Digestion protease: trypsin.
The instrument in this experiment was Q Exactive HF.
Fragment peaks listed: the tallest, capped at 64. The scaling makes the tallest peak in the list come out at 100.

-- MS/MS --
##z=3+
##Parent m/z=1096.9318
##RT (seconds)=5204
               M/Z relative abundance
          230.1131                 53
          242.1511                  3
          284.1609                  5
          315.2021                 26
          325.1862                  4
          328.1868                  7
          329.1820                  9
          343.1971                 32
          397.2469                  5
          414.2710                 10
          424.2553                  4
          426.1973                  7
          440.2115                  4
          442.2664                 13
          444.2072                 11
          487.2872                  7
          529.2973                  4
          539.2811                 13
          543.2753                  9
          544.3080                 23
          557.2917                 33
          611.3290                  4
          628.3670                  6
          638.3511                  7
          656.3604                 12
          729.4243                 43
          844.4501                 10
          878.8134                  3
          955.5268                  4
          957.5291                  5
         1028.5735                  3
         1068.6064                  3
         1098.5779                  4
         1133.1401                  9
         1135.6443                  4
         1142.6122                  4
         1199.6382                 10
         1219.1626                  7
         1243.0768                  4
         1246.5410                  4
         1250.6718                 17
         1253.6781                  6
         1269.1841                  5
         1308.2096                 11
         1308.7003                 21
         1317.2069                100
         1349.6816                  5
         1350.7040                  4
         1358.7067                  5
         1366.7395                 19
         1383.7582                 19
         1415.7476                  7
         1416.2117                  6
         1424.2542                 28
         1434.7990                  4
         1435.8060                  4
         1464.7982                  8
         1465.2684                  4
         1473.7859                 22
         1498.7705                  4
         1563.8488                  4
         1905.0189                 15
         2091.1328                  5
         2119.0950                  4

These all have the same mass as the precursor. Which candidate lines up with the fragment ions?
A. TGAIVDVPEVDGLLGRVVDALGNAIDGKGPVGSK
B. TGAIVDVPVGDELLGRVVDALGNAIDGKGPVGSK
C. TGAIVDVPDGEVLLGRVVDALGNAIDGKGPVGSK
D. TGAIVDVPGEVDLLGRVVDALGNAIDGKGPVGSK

(B)

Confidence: very high, 99%
Peak labels: b3 230.1131, internal GAI 242.1511, a4 315.2021, b4-H2O 325.1862, y7-NH3++ 328.1868, b4 343.1971, a5 414.2710, b5-H2O 424.2553, b5 442.2664, y5 487.2872, a6 529.2973, b6-H2O 539.2811, y6 544.3080, b6 557.2917, a7 628.3670, b7-H2O 638.3511, b7 656.3604, y8 729.4243, y9 844.4501, y20++ 955.5268, y10 957.5291, y11 1028.5735, y22++ 1068.6064, y23++ 1133.1401, y12 1142.6122, y13 1199.6382, y25++ 1219.1626, y27-H2O++ 1308.2096, y27-NH3++ 1308.7003, y27++ 1317.2069, y28++ 1366.7395, y15 1383.7582, y29-NH3++ 1415.7476, y29++ 1424.2542, y30-H2O++ 1464.7982, y30-NH3++ 1465.2684, y30++ 1473.7859, y16 1498.7705